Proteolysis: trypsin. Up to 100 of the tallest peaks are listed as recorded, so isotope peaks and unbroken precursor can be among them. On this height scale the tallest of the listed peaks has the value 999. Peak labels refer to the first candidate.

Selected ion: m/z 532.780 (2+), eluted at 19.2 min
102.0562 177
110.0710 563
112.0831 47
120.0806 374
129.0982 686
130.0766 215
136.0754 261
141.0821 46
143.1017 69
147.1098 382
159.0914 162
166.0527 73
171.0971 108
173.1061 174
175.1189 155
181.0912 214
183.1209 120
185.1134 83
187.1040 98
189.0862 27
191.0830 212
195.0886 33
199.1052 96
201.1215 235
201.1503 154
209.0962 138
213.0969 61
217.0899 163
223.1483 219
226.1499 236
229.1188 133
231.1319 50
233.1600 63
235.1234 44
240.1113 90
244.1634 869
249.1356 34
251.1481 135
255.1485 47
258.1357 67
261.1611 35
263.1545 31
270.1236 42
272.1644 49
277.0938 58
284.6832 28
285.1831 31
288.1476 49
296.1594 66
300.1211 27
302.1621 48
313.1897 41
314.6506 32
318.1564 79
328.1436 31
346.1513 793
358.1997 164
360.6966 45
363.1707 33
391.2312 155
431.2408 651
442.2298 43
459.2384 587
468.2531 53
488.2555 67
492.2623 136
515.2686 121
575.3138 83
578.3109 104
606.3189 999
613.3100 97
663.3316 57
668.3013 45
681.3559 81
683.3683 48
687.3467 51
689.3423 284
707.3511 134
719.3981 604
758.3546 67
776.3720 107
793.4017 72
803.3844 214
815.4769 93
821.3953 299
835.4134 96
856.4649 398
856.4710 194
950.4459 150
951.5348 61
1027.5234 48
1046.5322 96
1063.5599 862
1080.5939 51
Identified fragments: 244.1634 y2, 606.3189 y5, 719.3981 y6, 856.4649 y7, 209.0962 b2, 346.1513 b3, 459.2384 b4, 707.3511 b6, 821.3953 b7, 442.2298 y4-NH3, 468.2531 y8-H2O²⁺, 191.0830 b2-H2O, 328.1436 b3-H2O, 689.3423 b6-H2O, 803.3844 b7-H2O, 318.1564 a3, 431.2408 a4, 793.4017 a7, 251.1481 internal-HI, 261.1611 internal-IF, 110.0710 Imm-H, 120.0806 Imm-F
Assignment: [Gln->pyro-Glu]-QPHIFTNPK - 99%
Modifications: cyclisation to pyroglutamate on the N-terminus; Calculated mass: 1063.5451 Da; Bonds covered: 5 of 8; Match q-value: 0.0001; Precursor neutral mass: 1063.545 Da; Order not fixed by the main ion series: Q1-P2, F5-T6, P8-K9